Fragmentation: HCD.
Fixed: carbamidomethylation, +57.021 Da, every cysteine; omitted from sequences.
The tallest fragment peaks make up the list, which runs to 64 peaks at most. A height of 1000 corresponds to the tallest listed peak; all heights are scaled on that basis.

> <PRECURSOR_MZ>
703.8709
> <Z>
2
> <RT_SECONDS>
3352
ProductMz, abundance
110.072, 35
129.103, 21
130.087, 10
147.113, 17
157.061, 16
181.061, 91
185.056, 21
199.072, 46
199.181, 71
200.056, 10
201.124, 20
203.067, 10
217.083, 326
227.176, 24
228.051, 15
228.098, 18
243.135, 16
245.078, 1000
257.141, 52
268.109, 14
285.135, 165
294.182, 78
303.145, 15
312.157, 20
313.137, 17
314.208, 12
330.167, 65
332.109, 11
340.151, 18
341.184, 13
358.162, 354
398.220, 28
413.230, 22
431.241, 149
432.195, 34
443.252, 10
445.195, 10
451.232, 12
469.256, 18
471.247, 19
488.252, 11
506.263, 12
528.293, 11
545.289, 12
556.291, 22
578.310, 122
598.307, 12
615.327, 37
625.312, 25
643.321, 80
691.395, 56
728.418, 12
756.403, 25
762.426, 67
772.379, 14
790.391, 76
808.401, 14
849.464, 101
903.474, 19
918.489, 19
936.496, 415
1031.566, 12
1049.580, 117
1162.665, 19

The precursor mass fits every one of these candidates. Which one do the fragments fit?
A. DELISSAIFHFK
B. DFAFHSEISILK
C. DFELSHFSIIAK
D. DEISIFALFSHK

A fits best. Matched fragment ions of the b and y series: 13 for A, 1 for B, 1 for C and 7 for D.

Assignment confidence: 99%
Fragment ions:
b_2	245.08
y_8	936.50
b_3	358.16
a_2	217.08
internal-FH	285.14
y_3	431.24
y_4	578.31
y_9	1049.58
y_7	849.46
y_2	294.18
internal-LI-CO	199.18
y_6	762.43
a_3	330.17
y_5	691.40
internal-FH-CO	257.14
immonium H	110.07
internal-IFH	398.22
internal-LI	227.18
y_3-H2O	413.23
y_1-H2O	129.10
internal-IS	201.12
b_4	471.25
y_8-H2O	918.49
y_10	1162.67
b_3-H2O	340.15
internal-AIFH	469.26
y_1	147.11
internal-EL	243.14
y_9-H2O	1031.57
internal-LIS	314.21
internal-IFHF	545.29
y_1-NH3	130.09
a_4	443.25